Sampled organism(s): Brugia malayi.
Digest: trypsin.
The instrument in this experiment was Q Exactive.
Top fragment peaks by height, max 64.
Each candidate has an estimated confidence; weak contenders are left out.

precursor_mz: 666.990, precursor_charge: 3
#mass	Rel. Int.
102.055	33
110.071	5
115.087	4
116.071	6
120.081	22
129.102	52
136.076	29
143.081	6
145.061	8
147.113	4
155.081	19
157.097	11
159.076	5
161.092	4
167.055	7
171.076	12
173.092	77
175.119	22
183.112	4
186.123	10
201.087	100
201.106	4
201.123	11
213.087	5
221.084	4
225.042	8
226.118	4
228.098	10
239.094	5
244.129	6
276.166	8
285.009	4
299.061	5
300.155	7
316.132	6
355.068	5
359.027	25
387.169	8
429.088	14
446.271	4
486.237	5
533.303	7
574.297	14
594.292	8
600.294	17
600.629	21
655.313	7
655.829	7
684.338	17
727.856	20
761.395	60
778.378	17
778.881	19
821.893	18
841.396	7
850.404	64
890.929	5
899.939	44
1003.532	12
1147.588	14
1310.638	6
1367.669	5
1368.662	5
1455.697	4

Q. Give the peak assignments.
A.
- 175.12: y1
- 276.17: y2
- 446.27: y4
- 533.30: y5
- 761.40: y7
- 1003.53: y10
- 1147.59: y12
- 574.30: y12^2+
- 1310.64: y13
- 655.83: y13^2+
- 1367.67: y14
- 684.34: y14^2+
- 727.86: y15^2+
- 778.38: y16^2+
- 821.89: y17^2+
- 850.40: y18^2+
- 899.94: y19^2+
- 600.29: y19^3+
- 201.09: b2
- 300.16: b3
- 841.40: y18-H2O^2+
- 890.93: y19-H2O^2+
- 173.09: a2
- 129.10: internal VG-CO
- 145.06: internal GS
- 157.10: internal VG
- 159.08: internal SA
- 183.11: internal VT-H2O
- 186.12: internal GK
- 201.12: internal VT
- 226.12: internal VGS-H2O
- 244.13: internal VGS
- 316.13: internal PMS
- 387.17: internal PMSA
- 486.24: internal PMSAV
- 102.06: imm. E
- 136.08: imm. Y
- 600.63: y19^3+ 13C
- 778.88: y16^2+ 13C
- 1368.66: y14 13C

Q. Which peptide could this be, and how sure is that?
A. AEVGSTSGYGSGGKPMSAVTR [0.99]